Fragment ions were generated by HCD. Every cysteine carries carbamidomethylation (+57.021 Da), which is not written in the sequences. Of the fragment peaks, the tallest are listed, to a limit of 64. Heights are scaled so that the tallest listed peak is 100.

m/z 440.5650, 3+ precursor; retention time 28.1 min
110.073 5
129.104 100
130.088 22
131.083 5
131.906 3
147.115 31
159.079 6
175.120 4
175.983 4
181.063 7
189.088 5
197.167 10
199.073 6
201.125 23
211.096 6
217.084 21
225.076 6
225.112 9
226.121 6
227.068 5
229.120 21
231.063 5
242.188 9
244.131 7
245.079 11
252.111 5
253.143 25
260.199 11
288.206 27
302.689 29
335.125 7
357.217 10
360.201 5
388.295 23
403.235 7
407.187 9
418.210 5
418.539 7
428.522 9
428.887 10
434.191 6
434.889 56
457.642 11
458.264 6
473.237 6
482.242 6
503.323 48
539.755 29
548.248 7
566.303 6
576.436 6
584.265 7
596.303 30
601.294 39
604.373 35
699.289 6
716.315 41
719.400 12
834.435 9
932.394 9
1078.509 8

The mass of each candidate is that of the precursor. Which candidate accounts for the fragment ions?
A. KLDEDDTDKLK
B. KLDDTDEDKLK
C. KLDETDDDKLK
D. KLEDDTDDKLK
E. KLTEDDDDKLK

Best fit: A
b and y ion matches: 17 for A, 10 for B, 11 for C, 12 for D and 8 for E.

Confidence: very strong
What each peak is: 147.115 is y1 | 260.199 is y2 | 388.295 is y3 | 503.323 is y4 | 604.373 is y5 | 302.689 is y5²⁺ | 719.400 is y6 | 360.201 is y6²⁺ | 834.435 is y7 | 482.242 is y8²⁺ | 1078.509 is y9 | 539.755 is y9²⁺ | 596.303 is y10²⁺ | 242.188 is b2 | 357.217 is b3 | 601.294 is b5 | 716.315 is b6 | 932.394 is b8 | 129.104 is y1-H2O | 130.088 is y1-NH3 | 473.237 is y8-H2O²⁺ | 584.265 is b5-NH3 | 699.289 is b6-NH3 | 434.889 is precursor-NH3³⁺ | 189.088 is internal DT-CO | 199.073 is internal DT-H2O | 201.125 is internal LD-CO | 217.084 is internal DT | 227.068 is internal DE-H2O | 229.120 is internal LD | 231.063 is internal DD | 244.131 is internal DK | 245.079 is internal DE | 458.264 is internal TDKL